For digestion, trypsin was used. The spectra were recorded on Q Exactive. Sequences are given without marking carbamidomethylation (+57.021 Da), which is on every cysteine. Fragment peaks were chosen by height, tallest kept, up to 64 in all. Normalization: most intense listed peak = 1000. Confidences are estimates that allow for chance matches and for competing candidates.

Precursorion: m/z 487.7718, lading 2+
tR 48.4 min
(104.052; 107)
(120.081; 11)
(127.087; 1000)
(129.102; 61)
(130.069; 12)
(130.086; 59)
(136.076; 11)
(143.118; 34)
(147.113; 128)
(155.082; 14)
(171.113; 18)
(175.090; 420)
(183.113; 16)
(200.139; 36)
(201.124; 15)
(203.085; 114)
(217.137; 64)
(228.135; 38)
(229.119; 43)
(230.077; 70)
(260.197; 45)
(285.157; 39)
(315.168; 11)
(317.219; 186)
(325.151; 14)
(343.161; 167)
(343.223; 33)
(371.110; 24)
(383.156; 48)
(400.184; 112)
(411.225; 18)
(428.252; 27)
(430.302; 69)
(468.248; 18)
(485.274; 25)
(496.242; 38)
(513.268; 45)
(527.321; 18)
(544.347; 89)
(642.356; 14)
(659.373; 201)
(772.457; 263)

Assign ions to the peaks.
147.113 y1, 260.197 y2, 317.219 y3, 430.302 y4, 544.347 y5, 659.373 y6, 772.457 y7, 203.085 b2, 129.102 y1-H2O, 130.086 y1-NH3, 527.321 y5-NH3, 175.090 a2, 143.118 internal IG-CO, 171.113 internal IG, 200.139 internal NI-CO, 201.124 internal LD-CO, 228.135 internal NI, 229.119 internal LD, 230.077 internal DN, 285.157 internal NIG, 343.161 internal LDN, 400.184 internal DNIG, 104.052 imm. M

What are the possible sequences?
- AMLDNIGIK | 0.99

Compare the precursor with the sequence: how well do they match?
Calculated m/z: 487.7706; error: +2.5 ppm.

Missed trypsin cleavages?
None present.

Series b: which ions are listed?
b2.

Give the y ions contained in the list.
y1, y2, y3, y4, y5, y6 and y7.